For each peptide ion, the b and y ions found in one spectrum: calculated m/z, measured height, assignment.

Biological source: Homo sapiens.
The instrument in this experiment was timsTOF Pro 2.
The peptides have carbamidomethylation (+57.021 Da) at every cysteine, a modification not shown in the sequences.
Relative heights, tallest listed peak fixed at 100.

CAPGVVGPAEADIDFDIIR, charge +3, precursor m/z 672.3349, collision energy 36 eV
288.20:32.1 "y2"
329.13:9.8 "b3"
386.15:45.5 "b4"
401.29:44.7 "y3"
485.22:46.4 "b5"
516.31:58.9 "y4"
539.28:27.7 "y9++"
584.29:100.0 "b6"
641.31:80.4 "b7"
663.38:59.8 "y5"
687.85:38.4 "y12++"
738.36:45.5 "b8"
778.41:92.9 "y6"
809.40:33.0 "b9"
891.49:41.1 "y7"
892.46:58.9 "y17++"
938.44:18.8 "b10"
1006.52:19.7 "y8"
1009.48:13.4 "b11"
1077.56:28.6 "y9"
1124.50:8.9 "b12"
1206.60:30.4 "y10"
1431.71:19.7 "y13"

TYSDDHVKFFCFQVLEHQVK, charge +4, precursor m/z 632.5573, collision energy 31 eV
246.18:33.7 "y2"
265.12:57.0 "b2"
374.24:47.7 "y3"
511.30:54.6 "y4"
547.25:30.2 "b9++"
640.34:27.9 "y5"
753.43:31.4 "y6"
852.49:100.0 "y7"
904.98:67.4 "y14++"
946.43:70.9 "b8"
980.55:40.7 "y8"
1127.62:12.8 "y9"
1434.72:12.8 "y11"

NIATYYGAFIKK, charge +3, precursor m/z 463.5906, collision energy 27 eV
388.29:100.0 "y3"
413.74:74.2 "y7++"
545.80:37.9 "y9++"
663.42:81.8 "y6"
826.48:65.1 "y7"
989.55:51.5 "y8"

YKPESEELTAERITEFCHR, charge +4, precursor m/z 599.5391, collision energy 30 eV
292.17:27.7 "b2"
312.18:27.0 "y2"
425.19:49.3 "y6++"
472.21:37.8 "y3"
481.73:7.4 "y7++"
518.26:22.3 "b4"
539.26:50.7 "b9++"
559.78:6.8 "y8++"
605.29:18.9 "b5"
619.28:15.5 "y4"
624.30:19.6 "y9++"
639.30:28.4 "b11++"
659.82:100.0 "y10++"
710.34:89.8 "y11++"
734.34:14.2 "b6"
748.32:18.2 "y5"
766.89:33.1 "y12++"
824.41:7.4 "b14++"
831.41:23.6 "y13++"
849.37:14.9 "y6"
863.38:37.2 "b7"
895.93:42.6 "y14++"
939.44:29.1 "y15++"
962.45:16.2 "y7"
1003.97:32.4 "y16++"
1042.49:15.5 "b17++"

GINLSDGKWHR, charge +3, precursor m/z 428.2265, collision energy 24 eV
285.16:25.3 "b3"
312.18:100.0 "y2"
313.68:62.1 "y4++"
342.19:64.2 "y5++"
399.70:85.3 "y6++"
443.22:64.2 "y7++"
498.26:60.0 "y3"
499.76:87.4 "y8++"
556.78:75.8 "y9++"
626.35:12.6 "y4"
683.37:23.2 "y5"
798.40:52.6 "y6"
885.43:26.3 "y7"

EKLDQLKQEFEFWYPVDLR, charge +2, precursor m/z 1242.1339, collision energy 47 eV
288.20:72.4 "y2"
486.26:85.1 "b4"
599.35:100.0 "y5"
948.49:31.9 "y7"
1224.60:21.3 "y9"

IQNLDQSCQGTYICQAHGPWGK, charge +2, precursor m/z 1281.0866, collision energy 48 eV
544.29:97.5 "y5"
1040.47:25.0 "y9"
1087.48:55.0 "b9"
1153.56:100.0 "y10"
1408.62:27.5 "b12"

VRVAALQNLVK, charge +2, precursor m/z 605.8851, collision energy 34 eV
359.27:59.4 "y3"
473.31:55.2 "y4"
497.32:59.4 "b5"
610.40:24.0 "b6"
738.46:41.7 "b7"
852.51:100.0 "b8"
965.59:62.5 "b9"

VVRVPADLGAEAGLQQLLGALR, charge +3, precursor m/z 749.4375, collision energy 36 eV
288.20:37.3 "y2"
355.25:32.7 "b3"
359.24:33.3 "y3"
416.26:100.0 "y4"
425.76:30.1 "b8++"
454.27:63.4 "b9++"
454.31:45.1 "b4"
489.79:26.1 "b10++"
506.32:20.3 "y9++"
529.35:57.5 "y5"
534.83:74.5 "y10++"
554.31:17.0 "b11++"
570.35:39.2 "y11++"
589.83:30.1 "b12++"
618.34:69.9 "b13++"
622.40:15.7 "b6"
634.87:17.0 "y12++"
642.43:68.0 "y6"
674.88:32.0 "b14++"
737.43:66.0 "b7"
770.49:68.6 "y7"
802.94:35.9 "b16++"
850.51:47.7 "b8"
898.55:68.6 "y8"
907.54:28.1 "b9"
916.03:26.1 "b18++"
978.57:19.6 "b10"
1011.63:6.5 "y9"
1068.65:37.9 "y10"
1107.62:15.0 "b11"
1139.69:14.4 "y11"
1178.65:8.5 "b12"
1235.67:47.1 "b13"
1268.73:20.3 "y12"
1339.77:15.7 "y13"
1348.76:8.5 "b14"
1396.79:16.3 "y14"
1476.82:6.5 "b15"